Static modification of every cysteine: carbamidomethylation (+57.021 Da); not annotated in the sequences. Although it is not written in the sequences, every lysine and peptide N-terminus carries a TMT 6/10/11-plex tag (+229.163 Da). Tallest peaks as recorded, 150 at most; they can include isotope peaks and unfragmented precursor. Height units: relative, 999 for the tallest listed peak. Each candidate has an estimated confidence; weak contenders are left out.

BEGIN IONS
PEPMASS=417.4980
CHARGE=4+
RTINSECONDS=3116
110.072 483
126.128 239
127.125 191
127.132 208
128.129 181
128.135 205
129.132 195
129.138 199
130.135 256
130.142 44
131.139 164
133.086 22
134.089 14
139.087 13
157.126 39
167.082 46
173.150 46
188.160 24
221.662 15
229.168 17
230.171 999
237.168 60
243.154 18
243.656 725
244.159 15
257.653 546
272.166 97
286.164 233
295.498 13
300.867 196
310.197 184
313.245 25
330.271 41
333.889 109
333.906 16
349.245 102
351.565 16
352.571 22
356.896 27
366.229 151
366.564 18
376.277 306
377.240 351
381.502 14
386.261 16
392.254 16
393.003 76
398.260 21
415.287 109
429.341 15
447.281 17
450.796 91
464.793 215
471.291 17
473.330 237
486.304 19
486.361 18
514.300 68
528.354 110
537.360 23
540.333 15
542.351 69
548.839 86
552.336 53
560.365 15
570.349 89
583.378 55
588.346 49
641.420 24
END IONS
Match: FHGKVS(ph)PK - 99%
Molecular formula: C66[13C]12H127N15[15N]3O19P
Protein: Shiftless antiviral inhibitor of ribosomal frameshifting protein homolog (Shfl, Q8CAK3)
Taxon: Mus musculus
Measured neutral mass: 1665.963 Da
Peak identities: y1+ (376.277), y2+ (473.330), y2++ (237.168), b1+ (377.240), b2+ (514.300), b2++ (257.653), b3++ (286.164), b4++ (464.793), b4+++ (310.197), y3-H3PO4+ (542.351), y4-H3PO4+ (641.420), y6-H3PO4++ (528.354), a1+ (349.245), a2+ (486.304), precursor-H3PO4++++ (393.003), GK internal (415.287), imm(H) (110.072), whole tag (230.171), tag reporter (126.128), tag reporter (127.125), tag reporter (127.132), tag reporter (128.129), tag reporter (128.135), tag reporter (129.132), tag reporter (129.138), tag reporter (130.135), tag reporter (130.142), tag reporter (131.139)

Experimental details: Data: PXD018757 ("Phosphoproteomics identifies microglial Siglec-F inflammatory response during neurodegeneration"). The sample comes from Mus musculus. Sample conditions: method: TMT labelled, phosphopeptide enrichment, LC-MS/MS. Peptides were produced with trypsin as the protease. Method used for fragmentation: HCD.